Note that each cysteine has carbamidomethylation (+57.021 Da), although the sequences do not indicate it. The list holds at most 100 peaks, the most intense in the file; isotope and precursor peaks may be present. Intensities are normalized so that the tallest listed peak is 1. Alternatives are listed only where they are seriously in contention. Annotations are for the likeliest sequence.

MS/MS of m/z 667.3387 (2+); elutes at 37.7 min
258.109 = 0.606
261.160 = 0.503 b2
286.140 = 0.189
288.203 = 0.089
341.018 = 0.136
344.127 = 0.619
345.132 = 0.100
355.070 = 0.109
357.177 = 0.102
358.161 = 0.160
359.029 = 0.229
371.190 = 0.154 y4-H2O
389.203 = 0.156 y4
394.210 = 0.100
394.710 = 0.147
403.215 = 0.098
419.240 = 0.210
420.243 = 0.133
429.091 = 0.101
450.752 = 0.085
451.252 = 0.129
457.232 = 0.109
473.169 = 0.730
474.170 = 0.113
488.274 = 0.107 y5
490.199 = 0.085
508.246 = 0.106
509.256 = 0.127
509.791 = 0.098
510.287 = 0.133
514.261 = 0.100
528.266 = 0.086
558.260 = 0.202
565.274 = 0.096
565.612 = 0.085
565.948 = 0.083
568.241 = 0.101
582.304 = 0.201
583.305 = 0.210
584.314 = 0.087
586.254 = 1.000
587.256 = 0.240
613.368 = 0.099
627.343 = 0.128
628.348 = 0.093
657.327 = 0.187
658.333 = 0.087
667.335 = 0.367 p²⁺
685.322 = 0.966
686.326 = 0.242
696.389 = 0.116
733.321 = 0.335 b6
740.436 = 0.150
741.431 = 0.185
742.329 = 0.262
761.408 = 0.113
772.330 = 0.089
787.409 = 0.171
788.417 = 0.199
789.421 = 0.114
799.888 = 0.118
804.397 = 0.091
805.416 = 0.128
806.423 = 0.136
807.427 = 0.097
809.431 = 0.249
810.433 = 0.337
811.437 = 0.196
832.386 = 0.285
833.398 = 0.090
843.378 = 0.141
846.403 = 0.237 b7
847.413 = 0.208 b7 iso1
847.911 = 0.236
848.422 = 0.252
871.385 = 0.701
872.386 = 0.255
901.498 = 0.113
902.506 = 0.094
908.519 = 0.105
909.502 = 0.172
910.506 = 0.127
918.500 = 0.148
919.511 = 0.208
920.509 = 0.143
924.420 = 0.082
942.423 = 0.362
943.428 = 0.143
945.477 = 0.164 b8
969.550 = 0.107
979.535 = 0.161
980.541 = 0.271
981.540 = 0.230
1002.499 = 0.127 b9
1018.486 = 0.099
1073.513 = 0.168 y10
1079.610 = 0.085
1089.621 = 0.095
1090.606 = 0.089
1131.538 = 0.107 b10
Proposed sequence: FIPMDELVGEAL (very likely, 85%); anything else (long shot, 15%)
Elemental formula: C61H96N12O19S; Theoretical neutral mass: 1332.6635 Da; Precursor mass error: -0.5 ppm; Intensity explained: 14%; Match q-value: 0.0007; Protein's organism: Myxococcus xanthus; Cleavage: one end was not made by the enzyme

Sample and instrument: The biological source of the sample is Myxococcus xanthus. Proteins were subjected to digestion with trypsin. Acquisition details: instrument Orbitrap Exploris 480, fragmentation HCD.